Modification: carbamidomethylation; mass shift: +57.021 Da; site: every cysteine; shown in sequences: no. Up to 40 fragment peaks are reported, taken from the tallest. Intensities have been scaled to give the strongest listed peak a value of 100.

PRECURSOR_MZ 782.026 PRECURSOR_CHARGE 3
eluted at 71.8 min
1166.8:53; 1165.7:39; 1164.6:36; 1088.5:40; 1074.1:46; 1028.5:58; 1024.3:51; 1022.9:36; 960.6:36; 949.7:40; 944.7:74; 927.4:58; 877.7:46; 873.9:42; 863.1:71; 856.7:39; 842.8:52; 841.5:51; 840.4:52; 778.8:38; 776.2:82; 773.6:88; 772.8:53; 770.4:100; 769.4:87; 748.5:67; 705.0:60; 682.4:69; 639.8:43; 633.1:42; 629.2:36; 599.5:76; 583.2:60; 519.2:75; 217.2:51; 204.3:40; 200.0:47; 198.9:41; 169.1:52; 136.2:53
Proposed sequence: not identified

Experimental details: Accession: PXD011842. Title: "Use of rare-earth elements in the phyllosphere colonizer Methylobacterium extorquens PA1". The sample was obtained from Methylorubrum extorquens PA1. Experimental condition: strain: PA1; material: bacterial cells; setting: in planta (Arabidopsis thaliana phyllosphere). Peptides were produced with trypsin as the protease. Note that the data were acquired on Orbitrap Fusion with HCD fragmentation. The fragment scans are low resolution (about ±0.5 m/z).